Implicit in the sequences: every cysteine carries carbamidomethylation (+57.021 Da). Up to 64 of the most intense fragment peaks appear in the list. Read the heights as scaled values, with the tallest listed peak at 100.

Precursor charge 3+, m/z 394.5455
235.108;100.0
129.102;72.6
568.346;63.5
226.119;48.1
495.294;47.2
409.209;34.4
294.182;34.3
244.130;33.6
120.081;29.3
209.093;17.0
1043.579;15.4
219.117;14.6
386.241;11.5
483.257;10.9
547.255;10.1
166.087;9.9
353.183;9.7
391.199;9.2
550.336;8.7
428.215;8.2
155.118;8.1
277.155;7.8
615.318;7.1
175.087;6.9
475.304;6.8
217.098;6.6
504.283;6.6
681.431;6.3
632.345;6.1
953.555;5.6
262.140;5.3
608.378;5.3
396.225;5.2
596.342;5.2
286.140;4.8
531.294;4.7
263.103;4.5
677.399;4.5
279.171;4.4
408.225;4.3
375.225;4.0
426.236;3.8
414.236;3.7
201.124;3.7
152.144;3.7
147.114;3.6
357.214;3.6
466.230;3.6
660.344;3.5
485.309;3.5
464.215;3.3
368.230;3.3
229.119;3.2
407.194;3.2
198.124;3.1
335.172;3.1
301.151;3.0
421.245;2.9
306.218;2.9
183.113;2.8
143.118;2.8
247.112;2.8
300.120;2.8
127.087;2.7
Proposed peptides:
* M(+15.99)VKDGLLDKF - confident, 99%
Elemental formula: C53H88N12O16S
Calculated mass: 1180.6162 Da
Matched intensity: 26%
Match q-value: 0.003
From protein: Putative H/ACA ribonucleoprotein complex subunit 4 (dkc-1, O17919)
Residues: 380-389
Protein's organism: Caenorhabditis elegans
Observed mass: 1180.615 Da
Fragment annotation: 409.209 (y3); 294.182 (y2); 120.081 (Imm-F); 219.117 (a2); 483.257 (b5-CH4SO); 547.255 (b5); 166.087 (y1); 391.199 (y3-H2O); 277.155 (y2-NH3); 504.283 (y4-H2O); 632.345 (a6); 596.342 (b6-CH4SO); 286.140 (internal DGL); 426.236 (b4-CH4SO); 414.236 (internal KDGL); 357.214 (internal LDK); 660.344 (b6); 301.151 (internal KDG); 183.113 (b2-CH4SO); 247.112 (b2)

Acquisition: Organism of origin: Caenorhabditis elegans. Recorded for this sample: strain: syp-4::ha(ie29); gfp::cosa-1(meIs8); genotype: HA-tagged SYP-4, GFP-tagged COSA-1; material: meiotic nuclei from germline; time: young adult (48 hours after L1); medium: peptone-enriched nematode growth medium with E. coli OP50; treatment: bait: anti-HA antibody (SYP-4::HA); extract: anti-HA immunoprecipitation, in-gel digestion. Protease used: chymotrypsin.